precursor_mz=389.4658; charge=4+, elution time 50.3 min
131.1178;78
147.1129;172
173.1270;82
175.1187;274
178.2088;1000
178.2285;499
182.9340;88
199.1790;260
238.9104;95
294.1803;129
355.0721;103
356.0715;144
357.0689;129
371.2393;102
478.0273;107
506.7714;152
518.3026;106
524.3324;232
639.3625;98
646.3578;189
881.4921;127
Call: LLSQTMK[+114.0429]DHLVR
Match confidence: 90%
Other possibilities: none found
Theoretical neutral mass: 1553.8348 Da; Precursor error: -0.5 ppm; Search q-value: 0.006; Protein's organism: Homo sapiens; Neutral mass: 1553.834 Da
Assignments:
* 175.1187 = y1
* 524.3324 = y4
* 639.3625 = y5
* 881.4921 = y6
* 506.7714 = y7(2+)
* 199.1790 = a2

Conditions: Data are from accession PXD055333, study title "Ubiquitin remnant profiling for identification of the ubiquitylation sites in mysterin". Sampled organism(s): Homo sapiens. Experimental condition: strain: HEK293T; material: cells; genotype: mysterin ATPase mutant (K2426A/K2775A) overexpression; extract: K-ε-GG ubiquitin remnant peptide enrichment. Enzymatic digestion was performed using trypsin. Tandem mass spectra were obtained on Orbitrap Fusion Lumos by means of HCD fragmentation.